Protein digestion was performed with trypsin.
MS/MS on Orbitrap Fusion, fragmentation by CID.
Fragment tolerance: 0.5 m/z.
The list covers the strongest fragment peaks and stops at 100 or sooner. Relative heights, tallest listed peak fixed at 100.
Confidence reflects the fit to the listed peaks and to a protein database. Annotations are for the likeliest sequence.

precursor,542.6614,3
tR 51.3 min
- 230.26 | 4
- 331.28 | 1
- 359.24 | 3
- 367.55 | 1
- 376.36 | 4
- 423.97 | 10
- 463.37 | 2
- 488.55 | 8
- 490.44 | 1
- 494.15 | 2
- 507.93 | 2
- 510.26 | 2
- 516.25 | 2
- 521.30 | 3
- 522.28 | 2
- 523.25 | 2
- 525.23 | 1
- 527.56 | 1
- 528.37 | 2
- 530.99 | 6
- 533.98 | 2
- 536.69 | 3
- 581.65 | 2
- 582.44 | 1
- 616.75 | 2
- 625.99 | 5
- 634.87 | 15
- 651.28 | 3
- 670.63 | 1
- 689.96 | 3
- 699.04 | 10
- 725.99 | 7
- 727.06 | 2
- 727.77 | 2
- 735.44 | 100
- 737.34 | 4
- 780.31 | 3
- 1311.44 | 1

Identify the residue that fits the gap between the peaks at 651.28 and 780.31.
gap=129.03; residue=glutamate (E); residue mass=129.04

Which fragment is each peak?
634.87 (y6^2), 423.97 (y3^2), 488.55 (y4^2), 376.36 (y1), 780.31 (b4), 536.69 (precursor-H2O^3), 359.24 (b1), 651.28 (b3), 616.75 (b6-H2O^2)

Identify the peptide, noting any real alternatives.
[+229.1629]-EYEELK[+229.1629]K[+229.1629]
How sure: 99%